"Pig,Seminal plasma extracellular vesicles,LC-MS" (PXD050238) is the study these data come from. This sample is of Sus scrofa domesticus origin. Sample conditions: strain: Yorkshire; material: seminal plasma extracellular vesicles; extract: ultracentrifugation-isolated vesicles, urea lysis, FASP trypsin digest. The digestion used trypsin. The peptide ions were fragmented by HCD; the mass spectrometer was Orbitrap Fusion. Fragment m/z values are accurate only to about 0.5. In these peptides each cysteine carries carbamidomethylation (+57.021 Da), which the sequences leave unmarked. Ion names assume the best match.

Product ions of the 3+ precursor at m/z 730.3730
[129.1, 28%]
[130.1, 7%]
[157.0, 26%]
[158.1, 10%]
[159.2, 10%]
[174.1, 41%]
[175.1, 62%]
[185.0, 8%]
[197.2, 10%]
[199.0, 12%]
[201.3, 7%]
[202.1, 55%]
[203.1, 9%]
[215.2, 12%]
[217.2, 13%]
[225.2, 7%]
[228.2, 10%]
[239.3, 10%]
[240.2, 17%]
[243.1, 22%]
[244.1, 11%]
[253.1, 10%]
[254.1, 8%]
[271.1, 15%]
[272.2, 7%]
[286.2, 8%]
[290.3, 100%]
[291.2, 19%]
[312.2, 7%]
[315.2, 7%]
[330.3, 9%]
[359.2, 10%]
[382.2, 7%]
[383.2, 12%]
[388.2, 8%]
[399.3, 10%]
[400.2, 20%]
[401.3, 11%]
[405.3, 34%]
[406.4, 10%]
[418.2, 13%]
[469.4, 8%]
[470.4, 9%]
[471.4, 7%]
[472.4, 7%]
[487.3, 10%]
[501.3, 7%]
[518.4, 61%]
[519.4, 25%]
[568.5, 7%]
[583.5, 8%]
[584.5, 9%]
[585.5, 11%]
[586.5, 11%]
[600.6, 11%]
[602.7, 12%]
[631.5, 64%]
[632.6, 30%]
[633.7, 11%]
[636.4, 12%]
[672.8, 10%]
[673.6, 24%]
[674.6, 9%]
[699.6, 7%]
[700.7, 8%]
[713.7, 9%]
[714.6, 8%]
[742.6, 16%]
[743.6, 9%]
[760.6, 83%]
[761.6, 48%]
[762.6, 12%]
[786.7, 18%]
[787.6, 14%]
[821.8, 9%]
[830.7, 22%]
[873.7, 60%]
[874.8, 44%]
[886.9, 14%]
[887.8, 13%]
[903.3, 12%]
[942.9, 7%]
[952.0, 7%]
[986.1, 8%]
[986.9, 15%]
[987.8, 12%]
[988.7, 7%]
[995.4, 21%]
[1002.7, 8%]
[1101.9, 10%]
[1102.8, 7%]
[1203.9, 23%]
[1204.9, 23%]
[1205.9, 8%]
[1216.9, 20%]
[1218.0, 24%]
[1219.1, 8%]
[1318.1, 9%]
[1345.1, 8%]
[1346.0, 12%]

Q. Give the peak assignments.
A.
175.1: y(1)+
290.3: y(2)+
405.3: y(3)+
518.4: y(4)+
631.5: y(5)+
760.6: y(6)+
873.7: y(7)+
986.9: y(8)+
1101.9: y(9)+
1216.9: y(10)+
1345.1: y(11)+
786.7: y(13)++
886.9: y(15)++
202.1: b(2)+
418.2: b(4)+
487.3: b(9)++
1203.9: b(11)+
602.7: b(11)++
388.2: y(3)-NH3+
501.3: y(4)-NH3+
742.6: y(6)-H2O+
400.2: b(4)-H2O+
699.6: b(7)-H2O+
174.1: a(2)+
406.4: y(3)+ M+1
519.4: y(4)+ M+1
632.6: y(5)+ M+1
743.6: y(6)-H2O+ M+1
761.6: y(6)+ M+1
987.8: y(8)+ M+1
1102.8: y(9)+ M+1

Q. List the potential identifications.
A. NSSELSVQKDDILEILDDR 99%

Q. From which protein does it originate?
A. Epidermal growth factor receptor kinase substrate 8 (EPS8, A0A4X1V8B5), residues 559 to 577 (shared; other genes: 1).